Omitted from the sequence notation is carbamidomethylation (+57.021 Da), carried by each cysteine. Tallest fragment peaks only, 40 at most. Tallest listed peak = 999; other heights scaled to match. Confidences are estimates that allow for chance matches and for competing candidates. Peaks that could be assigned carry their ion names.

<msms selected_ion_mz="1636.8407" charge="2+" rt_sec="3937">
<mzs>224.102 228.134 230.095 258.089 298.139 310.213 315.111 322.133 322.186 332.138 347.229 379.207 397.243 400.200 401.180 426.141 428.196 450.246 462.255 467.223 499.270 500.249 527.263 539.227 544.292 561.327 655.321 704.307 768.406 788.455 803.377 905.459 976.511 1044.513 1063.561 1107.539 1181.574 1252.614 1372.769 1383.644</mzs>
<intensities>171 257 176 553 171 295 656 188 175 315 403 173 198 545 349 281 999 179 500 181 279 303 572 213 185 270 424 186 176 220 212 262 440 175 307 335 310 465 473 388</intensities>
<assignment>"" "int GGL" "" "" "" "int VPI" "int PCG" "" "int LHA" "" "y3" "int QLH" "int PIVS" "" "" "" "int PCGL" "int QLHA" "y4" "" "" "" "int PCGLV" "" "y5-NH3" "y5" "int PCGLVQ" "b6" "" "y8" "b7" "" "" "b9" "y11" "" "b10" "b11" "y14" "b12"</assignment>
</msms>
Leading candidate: FEPCGLVQLHAMPYGTVPIVSSTGGLVDTVK (high)
Formula: C147H234N36O44S2
Matched intensity: 62%
Bonds covered: 12 of 30
Measured neutral mass: 3271.667 Da
Order taken from the database: F1-L6, Q8-L9, P13-V17, P18-V20, S21-T23, G24-L26, T29-K31

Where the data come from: The protein sample was treated with trypsin for digestion. The technique used to fragment the peptides was HCD.